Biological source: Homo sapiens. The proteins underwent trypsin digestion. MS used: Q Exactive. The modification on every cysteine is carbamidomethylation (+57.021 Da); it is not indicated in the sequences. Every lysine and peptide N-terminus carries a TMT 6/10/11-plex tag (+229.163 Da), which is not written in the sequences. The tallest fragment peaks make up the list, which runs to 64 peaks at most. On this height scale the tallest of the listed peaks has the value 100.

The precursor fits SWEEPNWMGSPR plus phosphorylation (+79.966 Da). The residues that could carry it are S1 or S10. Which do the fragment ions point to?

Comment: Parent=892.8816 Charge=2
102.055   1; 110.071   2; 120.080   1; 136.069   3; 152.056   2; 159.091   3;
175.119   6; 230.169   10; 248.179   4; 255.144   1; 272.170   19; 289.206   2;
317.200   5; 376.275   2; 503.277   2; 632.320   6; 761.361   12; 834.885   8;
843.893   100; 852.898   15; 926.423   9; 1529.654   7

Take b(1) at 317.200, b(3) at 632.320 and b(4) at 761.361: this evidence fits S10 and not S1. S10 is the modified position, so the peptide reads SWEEPNWMGS[Phospho]PR.

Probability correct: 99%
Labelled peaks:
102.055: Imm-E
159.091: Imm-W
175.119: y(1)
230.169: cleaved tag
255.144: y(2)-NH3
272.170: y(2)
289.206: a(1)
317.200: b(1)
503.277: b(2)
632.320: b(3)
761.361: b(4)
843.893: parent-H3PO4^2
926.423: y(8)-H3PO4